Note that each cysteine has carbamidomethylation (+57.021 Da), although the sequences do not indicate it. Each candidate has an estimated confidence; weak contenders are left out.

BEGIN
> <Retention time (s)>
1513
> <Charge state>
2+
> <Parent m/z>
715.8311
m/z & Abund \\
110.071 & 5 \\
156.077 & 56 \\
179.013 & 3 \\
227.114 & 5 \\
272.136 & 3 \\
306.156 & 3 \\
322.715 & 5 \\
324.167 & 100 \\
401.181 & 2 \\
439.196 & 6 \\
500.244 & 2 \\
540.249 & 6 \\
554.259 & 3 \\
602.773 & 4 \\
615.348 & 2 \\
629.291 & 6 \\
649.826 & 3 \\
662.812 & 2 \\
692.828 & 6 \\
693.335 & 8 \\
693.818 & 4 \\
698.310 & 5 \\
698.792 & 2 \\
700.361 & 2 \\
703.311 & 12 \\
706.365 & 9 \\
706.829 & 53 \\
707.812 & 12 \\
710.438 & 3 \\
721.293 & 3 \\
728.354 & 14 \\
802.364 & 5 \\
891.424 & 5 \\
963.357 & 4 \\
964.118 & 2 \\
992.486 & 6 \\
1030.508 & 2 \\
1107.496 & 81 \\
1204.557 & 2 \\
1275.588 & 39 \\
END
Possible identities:
* RDEVEVYTDPAH (prob. 99%)
Mods: none; Calculated monoisotopic mass: 1429.6474 Da; Precursor error: +0.2 ppm; Matched intensity: 85%; Bonds covered: 10 of 11; Observed mass: 1429.648 Da; Residues the ladder does not order: R1-D2
Assignments:
* 156.077 = y1
* 227.114 = y2
* 324.167 = y3
* 439.196 = y4
* 540.249 = y5
* 703.311 = y6
* 802.364 = y7
* 272.136 = b2
* 401.181 = b3
* 500.244 = b4
* 629.291 = b5
* 728.354 = b6
* 891.424 = b7
* 992.486 = b8
* 1107.496 = b9
* 554.259 = b9++
* 1204.557 = b10
* 602.773 = b10++
* 1275.588 = b11
* 306.156 = y3-H2O
* 700.361 = a6
* 706.829 = precursor-H2O++
* 110.071 = imm(H)

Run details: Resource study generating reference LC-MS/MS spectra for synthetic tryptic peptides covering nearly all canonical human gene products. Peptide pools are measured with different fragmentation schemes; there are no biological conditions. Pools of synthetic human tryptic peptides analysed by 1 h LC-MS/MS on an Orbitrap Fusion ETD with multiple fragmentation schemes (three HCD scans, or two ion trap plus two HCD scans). Experimental condition: run type: standard. The fragments were produced by HCD. No biological sample was used; the peptides were synthesised.